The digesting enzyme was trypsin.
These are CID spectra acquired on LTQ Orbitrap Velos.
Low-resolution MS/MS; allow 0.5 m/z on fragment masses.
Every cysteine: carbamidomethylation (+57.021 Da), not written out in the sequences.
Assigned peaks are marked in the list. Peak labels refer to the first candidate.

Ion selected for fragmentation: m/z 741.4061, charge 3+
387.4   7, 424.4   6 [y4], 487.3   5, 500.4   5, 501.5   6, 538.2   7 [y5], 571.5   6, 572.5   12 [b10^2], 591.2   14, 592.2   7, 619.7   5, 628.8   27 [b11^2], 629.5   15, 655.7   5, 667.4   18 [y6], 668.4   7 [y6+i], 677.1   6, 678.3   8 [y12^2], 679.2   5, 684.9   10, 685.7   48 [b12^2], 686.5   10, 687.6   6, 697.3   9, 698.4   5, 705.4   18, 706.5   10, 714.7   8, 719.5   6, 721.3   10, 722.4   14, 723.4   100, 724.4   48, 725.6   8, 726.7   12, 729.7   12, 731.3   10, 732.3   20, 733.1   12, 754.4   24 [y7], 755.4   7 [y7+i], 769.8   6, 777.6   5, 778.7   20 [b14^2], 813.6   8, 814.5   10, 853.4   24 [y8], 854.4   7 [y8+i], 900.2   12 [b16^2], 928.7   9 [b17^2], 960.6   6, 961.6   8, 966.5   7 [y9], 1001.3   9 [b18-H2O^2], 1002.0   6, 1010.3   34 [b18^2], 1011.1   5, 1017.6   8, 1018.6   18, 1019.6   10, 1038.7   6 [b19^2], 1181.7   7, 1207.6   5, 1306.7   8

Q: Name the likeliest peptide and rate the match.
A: VLSVKENPYLLIVSENGYGK
Conf.: almost certain
Alternative assignments: n/a

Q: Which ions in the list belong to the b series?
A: b10, b11, b12, b14, b16, b17, b18 and b19.

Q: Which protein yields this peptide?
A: DNA gyrase subunit A (gyrA, O51396), residues 704 to 723.

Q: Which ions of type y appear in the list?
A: y4, y5, y6, y7, y8, y9 and y12.